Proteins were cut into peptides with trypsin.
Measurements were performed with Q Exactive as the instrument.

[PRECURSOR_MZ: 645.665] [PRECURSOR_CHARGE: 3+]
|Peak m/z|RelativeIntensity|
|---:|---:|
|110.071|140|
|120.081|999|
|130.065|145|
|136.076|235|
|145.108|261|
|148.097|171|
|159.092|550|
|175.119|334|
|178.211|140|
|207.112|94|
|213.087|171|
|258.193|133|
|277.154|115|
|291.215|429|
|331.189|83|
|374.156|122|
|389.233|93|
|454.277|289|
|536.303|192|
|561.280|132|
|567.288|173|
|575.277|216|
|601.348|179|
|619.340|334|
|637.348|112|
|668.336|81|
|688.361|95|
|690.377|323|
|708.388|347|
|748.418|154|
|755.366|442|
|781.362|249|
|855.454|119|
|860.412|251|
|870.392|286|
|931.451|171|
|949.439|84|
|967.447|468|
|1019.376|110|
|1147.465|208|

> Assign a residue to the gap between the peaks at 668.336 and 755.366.
The gap is 87.030, which matches serine (S), residue mass 87.032.

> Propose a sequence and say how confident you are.
(itraq4)-LMFTAFLPDSTGSFTR (prob. 99%)

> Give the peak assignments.
y1 175.119; y5 567.288; y6 668.336; y7 755.366; y8 870.392; y9 967.447; b1 258.193; b2 389.233; b3 536.303; b4 637.348; b5 708.388; b6 855.454; y9-H2O 949.439; b4-H2O 619.340; b5-H2O 690.377; int(PD) 213.087; Imm-F 120.081; tag ion 145.108

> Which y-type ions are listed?
y1, y5, y6, y7, y8 and y9.

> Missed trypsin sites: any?
Zero missed sites.